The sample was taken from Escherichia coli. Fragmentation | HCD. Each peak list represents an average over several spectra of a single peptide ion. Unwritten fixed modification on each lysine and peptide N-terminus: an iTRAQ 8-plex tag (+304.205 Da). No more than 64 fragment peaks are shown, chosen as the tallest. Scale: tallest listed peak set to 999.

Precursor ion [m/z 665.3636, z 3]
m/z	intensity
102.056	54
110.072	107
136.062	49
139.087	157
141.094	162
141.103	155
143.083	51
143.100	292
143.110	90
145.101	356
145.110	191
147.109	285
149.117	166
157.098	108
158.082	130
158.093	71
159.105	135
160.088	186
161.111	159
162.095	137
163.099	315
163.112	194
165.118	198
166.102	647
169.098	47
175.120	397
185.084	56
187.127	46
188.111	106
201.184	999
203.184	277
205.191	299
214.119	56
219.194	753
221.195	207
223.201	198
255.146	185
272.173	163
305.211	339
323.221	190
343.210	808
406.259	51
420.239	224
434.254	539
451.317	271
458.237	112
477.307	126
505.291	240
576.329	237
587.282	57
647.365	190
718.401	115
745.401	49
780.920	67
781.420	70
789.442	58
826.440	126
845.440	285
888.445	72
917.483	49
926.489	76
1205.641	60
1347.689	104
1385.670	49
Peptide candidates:
  EAAAAAGEKEDAPR 99%
Mods: only the fixed ones
Formula: C70[13C]14H140N24[15N]2O29
Explained intensity: 33%
Bond coverage: 11 of 13
Stretches of unproven order: G7-K9
Assigned peaks: 175.12 y1; 272.17 y2; 343.21 y3; 458.24 y4; 587.28 y5; 1205.64 y8; 745.40 y12²⁺; 780.92 y13²⁺; 434.25 b1; 505.29 b2; 576.33 b3; 647.37 b4; 718.40 b5; 789.44 b6; 826.44 b11²⁺; 158.09 y1-NH3; 255.15 y2-NH3; 406.26 a1; 477.31 a2; 214.12 internal AAA; 102.06 imm(E); 305.21 cleaved tag; 781.42 y13²⁺ M+1